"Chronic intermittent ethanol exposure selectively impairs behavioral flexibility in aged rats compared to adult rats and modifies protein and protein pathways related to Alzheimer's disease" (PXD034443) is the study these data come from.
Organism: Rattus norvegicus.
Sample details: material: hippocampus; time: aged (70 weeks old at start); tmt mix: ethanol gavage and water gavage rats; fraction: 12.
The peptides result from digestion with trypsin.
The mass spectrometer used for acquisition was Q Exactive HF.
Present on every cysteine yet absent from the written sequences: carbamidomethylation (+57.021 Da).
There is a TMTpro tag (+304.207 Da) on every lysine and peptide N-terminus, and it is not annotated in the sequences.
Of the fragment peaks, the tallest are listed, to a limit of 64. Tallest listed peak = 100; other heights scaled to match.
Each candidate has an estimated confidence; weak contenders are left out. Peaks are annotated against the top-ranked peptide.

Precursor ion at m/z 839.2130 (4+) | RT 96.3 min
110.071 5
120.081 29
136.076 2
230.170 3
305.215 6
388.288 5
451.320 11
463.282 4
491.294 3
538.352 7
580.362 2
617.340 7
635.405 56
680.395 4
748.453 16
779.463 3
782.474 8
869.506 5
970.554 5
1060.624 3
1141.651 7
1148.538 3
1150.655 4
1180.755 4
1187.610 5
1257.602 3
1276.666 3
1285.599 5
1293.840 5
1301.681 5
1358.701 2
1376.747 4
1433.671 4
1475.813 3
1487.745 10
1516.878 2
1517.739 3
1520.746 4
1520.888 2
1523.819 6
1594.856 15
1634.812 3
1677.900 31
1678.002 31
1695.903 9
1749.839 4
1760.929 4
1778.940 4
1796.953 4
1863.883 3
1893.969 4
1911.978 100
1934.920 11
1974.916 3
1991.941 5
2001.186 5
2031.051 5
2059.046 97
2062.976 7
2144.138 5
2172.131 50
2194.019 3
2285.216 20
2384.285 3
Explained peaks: [(120.081, "Imm-F"), (305.215, "whole tag"), (451.320, "y1"), (538.352, "y2"), (635.405, "y3"), (680.395, "b3"), (779.463, "b4"), (782.474, "y4"), (869.506, "y5"), (970.554, "y6"), (1150.655, "b7"), (1376.747, "b9"), (1523.819, "b10"), (1594.856, "b11"), (1677.900, "b12-18"), (1695.903, "b12"), (1778.940, "b13-18"), (1796.953, "b13"), (1893.969, "b14-18"), (1911.978, "b14"), (2031.051, "a15"), (2059.046, "b15"), (2144.138, "a16"), (2172.131, "b16"), (2285.216, "b17"), (2384.285, "b18")]
Leading candidate: DFIVQSRPEFATTDFILVTSFPSK, 0.99
Molecular formula: C144[13C]14H243N31[15N]4O44 | Precursor mass error: +0.7 ppm | Backbone bonds with an ion: 18 of 23 | Observed mass: 3352.823 Da | Residues whose order the peaks leave open: D1-I3, Q5-R7, P8-E9